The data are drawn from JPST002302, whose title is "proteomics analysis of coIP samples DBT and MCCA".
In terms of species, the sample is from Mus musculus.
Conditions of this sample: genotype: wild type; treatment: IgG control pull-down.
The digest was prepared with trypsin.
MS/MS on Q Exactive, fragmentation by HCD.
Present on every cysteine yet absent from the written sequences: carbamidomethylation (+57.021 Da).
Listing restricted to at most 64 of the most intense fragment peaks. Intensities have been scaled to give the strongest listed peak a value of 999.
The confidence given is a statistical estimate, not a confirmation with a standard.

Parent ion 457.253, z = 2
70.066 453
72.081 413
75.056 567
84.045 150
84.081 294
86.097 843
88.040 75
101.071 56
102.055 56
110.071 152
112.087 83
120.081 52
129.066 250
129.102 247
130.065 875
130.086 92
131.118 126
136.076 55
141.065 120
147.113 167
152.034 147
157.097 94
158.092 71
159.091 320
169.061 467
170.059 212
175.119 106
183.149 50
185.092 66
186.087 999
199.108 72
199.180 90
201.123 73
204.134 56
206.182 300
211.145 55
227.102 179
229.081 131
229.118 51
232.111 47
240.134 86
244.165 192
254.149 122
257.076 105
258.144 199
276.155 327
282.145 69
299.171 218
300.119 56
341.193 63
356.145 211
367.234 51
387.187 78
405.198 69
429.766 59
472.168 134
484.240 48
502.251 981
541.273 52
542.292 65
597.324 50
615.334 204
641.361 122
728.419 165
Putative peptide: GQLLPQ[+0.9840]EK 99%
Modifications: deamidation on Q6; Explained intensity: 55%; From protein: Immunoglobulin heavy constant mu (Ighm, P01872); Protein positions: 370-377
Assigned peaks: 186.087: b2 | 502.251: y4 | 86.097: immonium L/I | 169.061: b2-NH3 | 70.066: immonium P | 276.155: y2 | 84.081: immonium K-NH3 | 129.102: y1-H2O | 299.171: b3 | 356.145: int(PQ[+0.9840]E) | 615.334: y5 | 258.144: y2-H2O | 227.102: int(PQ[+0.9840]) | 147.113: y1 | 728.419: y6 | 84.045: immonium E-H2O | 130.086: y1-NH3 | 387.187: y3-H2O | 199.108: int(PQ[+0.9840]-CO) | 158.092: a2 | 405.198: y3 | 282.145: b3-NH3 | 102.055: immonium E | 101.071: immonium Q | 211.145: int(LP) | 597.324: y5-H2O | 183.149: int(LP-CO) | 484.240: y4-H2O